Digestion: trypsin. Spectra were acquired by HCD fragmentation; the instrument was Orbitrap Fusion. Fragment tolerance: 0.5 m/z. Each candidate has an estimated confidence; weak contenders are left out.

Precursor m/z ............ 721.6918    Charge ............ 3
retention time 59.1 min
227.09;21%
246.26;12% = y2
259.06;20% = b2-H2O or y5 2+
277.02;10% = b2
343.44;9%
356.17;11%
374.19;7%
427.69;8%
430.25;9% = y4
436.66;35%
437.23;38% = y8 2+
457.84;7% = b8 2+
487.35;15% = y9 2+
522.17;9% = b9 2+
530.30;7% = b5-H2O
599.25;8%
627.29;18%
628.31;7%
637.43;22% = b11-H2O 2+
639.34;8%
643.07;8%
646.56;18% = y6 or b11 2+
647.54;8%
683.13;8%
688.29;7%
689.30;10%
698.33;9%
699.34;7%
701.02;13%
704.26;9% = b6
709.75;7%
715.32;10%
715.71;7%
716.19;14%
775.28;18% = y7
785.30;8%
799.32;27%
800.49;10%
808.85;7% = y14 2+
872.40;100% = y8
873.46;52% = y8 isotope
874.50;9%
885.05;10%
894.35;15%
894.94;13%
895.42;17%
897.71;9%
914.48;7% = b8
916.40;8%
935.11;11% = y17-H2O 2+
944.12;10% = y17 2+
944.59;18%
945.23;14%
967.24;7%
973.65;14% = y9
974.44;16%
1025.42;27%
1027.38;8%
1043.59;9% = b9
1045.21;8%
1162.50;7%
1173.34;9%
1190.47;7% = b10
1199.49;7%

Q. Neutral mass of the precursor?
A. 2162.054 Da, found by subtracting 1.00728 from the m/z and multiplying the difference by 3.

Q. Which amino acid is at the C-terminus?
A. The residue is lysine (K).

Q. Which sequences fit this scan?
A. EM[+15.9949]VGDRLPEFTPEESALVK
How sure: 99%

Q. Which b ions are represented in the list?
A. b2, b6, b8, b9 and b10.

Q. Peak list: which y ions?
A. y2, y4, y7, y8, y9, y14 and y17.

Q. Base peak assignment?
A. The peak at m/z 872.40 is the ion y8, which here means the last 8 residues (PEESALVK), charge 1+.

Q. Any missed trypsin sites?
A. Total missed: 1 (after R6).